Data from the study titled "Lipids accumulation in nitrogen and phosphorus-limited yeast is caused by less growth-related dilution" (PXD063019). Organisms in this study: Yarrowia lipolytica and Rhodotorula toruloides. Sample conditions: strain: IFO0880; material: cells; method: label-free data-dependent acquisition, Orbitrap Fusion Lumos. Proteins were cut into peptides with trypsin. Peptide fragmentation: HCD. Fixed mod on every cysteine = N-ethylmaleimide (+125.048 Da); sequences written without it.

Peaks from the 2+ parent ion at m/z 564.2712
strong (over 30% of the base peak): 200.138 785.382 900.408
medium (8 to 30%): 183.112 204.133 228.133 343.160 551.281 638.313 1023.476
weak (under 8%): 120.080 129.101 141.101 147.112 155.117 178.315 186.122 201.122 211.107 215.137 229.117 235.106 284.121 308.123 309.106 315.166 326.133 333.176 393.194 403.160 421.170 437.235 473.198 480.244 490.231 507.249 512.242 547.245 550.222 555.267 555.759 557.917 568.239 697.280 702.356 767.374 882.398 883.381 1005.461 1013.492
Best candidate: NLDFSAFEGK
Match confidence: 99%
Chemical formula: C51H74N12O17
Mass error: -1.5 ppm
Matched intensity: 84%
Cleavages seen: 9 of 9
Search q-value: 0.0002
Precursor neutral mass: 1126.528 Da
Order not shown by the fragments: none
Fragment annotation: 120.080 = F immonium; 129.101 = y1-H2O; 147.112 = y1; 186.122 = y2-H2O; 200.138 = a2; 201.122 = internal LD-CO; 204.133 = y2; 211.107 = b2-NH3; 228.133 = b2; 229.117 = internal LD; 235.106 = internal FS; 315.166 = a3; 326.133 = b3-NH3; 333.176 = y3; 343.160 = b3; 393.194 = y7 2+; 421.170 = internal DFSA; 473.198 = b4-NH3; 480.244 = y4; 490.231 = b4; 507.249 = y9 2+; 551.281 = y5; 555.267 = prec-H2O 2+; 555.759 = prec-NH3 2+; 638.313 = y6; 767.374 = y7-H2O; 785.382 = y7; 882.398 = y8-H2O; 883.381 = y8-NH3; 900.408 = y8; 1013.492 = y9